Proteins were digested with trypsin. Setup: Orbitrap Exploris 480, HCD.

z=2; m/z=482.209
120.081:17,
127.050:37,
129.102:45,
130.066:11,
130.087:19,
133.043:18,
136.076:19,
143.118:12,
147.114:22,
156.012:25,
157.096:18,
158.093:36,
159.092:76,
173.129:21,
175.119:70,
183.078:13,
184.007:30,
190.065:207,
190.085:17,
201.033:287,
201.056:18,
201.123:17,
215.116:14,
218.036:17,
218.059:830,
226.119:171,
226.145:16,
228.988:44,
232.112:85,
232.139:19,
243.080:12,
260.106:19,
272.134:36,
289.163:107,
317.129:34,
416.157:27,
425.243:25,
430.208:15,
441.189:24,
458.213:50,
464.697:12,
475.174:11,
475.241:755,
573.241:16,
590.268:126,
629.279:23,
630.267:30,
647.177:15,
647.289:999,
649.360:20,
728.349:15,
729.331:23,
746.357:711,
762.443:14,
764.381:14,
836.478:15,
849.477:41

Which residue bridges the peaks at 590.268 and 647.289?
The interval measures 57.021 and matches glycine (G), residue mass 57.021.

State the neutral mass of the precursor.
Using (m/z − 1.00728) × 2, the mass is 962.403 Da.

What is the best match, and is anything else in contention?
GC[+57.0215]VGDWGGR
Assignment confidence: 0.99

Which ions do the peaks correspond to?
175.119 y1; 232.139 y2; 289.163 y3; 475.241 y4; 590.268 y5; 647.289 y6; 746.357 y7; 218.059 b2; 317.129 b3; 158.093 y1-NH3; 215.116 y2-NH3; 272.134 y3-NH3; 458.213 y4-NH3; 573.241 y5-NH3; 629.279 y6-H2O; 630.267 y6-NH3; 728.349 y7-H2O; 729.331 y7-NH3; 190.065 a2; 129.102 internal VG-CO; 157.096 internal VG; 232.112 internal C[+57.0215]V-CO; 260.106 internal C[+57.0215]V; 416.157 internal GDWG; 133.043 immonium C(cam); 159.092 immonium W